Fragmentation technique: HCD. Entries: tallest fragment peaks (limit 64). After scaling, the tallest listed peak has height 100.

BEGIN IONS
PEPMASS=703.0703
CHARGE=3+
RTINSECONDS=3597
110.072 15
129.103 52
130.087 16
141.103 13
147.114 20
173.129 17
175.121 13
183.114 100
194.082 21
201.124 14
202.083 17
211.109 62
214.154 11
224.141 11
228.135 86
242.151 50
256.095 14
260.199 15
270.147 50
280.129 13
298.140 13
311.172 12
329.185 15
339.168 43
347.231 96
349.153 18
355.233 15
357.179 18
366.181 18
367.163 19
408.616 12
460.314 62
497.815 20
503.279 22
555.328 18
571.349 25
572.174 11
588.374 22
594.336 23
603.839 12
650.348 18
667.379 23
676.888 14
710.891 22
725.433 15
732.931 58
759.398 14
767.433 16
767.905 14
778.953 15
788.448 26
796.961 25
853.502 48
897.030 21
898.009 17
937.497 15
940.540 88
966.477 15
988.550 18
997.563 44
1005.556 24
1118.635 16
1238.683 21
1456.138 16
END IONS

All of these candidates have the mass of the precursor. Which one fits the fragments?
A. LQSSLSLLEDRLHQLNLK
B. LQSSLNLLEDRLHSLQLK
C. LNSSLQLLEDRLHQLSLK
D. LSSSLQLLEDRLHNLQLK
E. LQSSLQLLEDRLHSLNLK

C

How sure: almost certain, 99%
Ion assignments:
147.114  y1
260.199  y2
347.231  y3
460.314  y4
588.374  y5
725.433  y6
497.815  y8^2
555.328  y9^2
1238.683  y10
732.931  y12^2
796.961  y13^2
853.502  y14^2
897.030  y15^2
940.540  y16^2
997.563  y17^2
228.135  b2
129.103  y1-H2O
130.087  y1-NH3
571.349  y5-NH3
667.379  y11-H2O^2
788.448  y13-NH3^2
988.550  y17-H2O^2
211.109  b2-NH3
298.140  b3-NH3
173.129  int(SL-CO)
183.114  int(SL-H2O)
201.124  int(SL)
202.083  int(NS)
214.154  int(LQ-CO)
242.151  int(LQ)
311.172  int(SLQ-H2O)
329.185  int(SLQ)
355.233  int(LQL)
110.072  imm. H